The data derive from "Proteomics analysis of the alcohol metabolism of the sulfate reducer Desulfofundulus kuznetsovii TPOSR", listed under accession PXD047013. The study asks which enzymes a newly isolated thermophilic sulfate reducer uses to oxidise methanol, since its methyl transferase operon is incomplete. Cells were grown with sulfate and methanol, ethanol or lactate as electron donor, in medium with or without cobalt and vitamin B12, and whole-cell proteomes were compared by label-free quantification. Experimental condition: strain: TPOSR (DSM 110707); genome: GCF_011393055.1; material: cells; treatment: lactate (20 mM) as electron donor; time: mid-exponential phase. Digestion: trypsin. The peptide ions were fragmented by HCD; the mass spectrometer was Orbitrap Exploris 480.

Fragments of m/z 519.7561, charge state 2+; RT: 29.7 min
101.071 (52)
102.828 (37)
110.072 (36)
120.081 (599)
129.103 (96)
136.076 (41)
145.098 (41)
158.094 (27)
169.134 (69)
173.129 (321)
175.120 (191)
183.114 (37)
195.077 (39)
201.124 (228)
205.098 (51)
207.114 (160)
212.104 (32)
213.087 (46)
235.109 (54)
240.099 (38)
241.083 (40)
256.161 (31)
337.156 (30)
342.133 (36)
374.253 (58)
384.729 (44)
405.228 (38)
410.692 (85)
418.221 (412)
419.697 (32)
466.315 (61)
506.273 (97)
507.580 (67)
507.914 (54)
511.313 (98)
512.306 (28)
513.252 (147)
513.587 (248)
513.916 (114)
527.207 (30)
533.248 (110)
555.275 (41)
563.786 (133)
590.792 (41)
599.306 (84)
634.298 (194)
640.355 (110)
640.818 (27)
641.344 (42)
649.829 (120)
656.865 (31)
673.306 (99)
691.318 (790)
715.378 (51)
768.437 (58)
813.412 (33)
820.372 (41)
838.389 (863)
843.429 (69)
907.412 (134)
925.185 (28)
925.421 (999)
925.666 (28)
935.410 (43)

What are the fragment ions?
m/z 175.120: y1 +R
m/z 418.221: y3 +GW
m/z 533.248: y4 +D
m/z 634.298: y5 +T
m/z 691.318: y6 +G
m/z 838.389: y7 +F
m/z 419.697: y7^2+
m/z 925.421: y8 +S
m/z 201.124: b2 +IS
m/z 158.094: y1-NH3
m/z 673.306: y6-H2O
m/z 337.156: y6-H2O^2+
m/z 820.372: y7-H2O
m/z 410.692: y7-H2O^2+
m/z 907.412: y8-H2O
m/z 183.114: b2-H2O
m/z 173.129: a2
m/z 205.098: internal-FG
m/z 207.114: internal-SF-CO
m/z 235.109: internal-SF
m/z 120.081: Imm-F

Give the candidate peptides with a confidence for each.
ISFGTDGWR [very high]